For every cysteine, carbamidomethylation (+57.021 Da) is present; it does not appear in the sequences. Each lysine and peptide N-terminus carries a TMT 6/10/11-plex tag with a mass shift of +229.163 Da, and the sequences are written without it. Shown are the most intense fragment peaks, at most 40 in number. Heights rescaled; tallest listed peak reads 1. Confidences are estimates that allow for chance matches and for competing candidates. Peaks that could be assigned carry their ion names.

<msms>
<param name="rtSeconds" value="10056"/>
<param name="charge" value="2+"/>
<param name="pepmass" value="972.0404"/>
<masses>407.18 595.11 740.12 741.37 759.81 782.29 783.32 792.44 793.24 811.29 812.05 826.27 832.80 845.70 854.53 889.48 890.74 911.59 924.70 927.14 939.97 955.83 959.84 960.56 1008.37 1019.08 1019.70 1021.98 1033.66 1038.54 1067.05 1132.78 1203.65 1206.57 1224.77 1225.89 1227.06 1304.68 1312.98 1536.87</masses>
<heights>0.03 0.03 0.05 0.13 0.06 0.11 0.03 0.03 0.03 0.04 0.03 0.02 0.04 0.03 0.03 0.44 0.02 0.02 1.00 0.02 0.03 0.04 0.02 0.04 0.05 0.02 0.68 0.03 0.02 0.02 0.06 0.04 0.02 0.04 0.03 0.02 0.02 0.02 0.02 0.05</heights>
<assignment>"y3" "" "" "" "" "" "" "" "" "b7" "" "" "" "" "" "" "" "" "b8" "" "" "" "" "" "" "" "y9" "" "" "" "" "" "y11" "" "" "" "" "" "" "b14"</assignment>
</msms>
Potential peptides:
1) GPVTGVAIPEDASLQLF (prob. 90%)
Modifications: only the fixed ones
Formula: C86[13C]4H144N19[15N]O27
Mass error: +2.5 ppm
Matched intensity: 52%
Backbone bonds with an ion: 4 of 16
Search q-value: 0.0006
Protein match: U3 small nucleolar RNA-interacting protein 2 (PAPYR_4354, A0ABQ8UQ03)
Protein's organism: Paratrimastix pyriformis
Precursor neutral mass: 1942.066 Da
Termini: one end was not made by the enzyme
Stretches of unproven order: G1-V6, P9-L14, Q15-F17

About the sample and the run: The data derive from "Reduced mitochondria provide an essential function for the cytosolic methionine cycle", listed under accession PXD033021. Source organism: Paratrimastix pyriformis. Sample details: material: cells; tmt channels: differential centrifugation subcellular fractions (LOPIT). Digest: trypsin. Mass spectrometer: Orbitrap Fusion. Fragmentation method: CID. Fragment masses are of low resolution, good to about 0.5 m/z.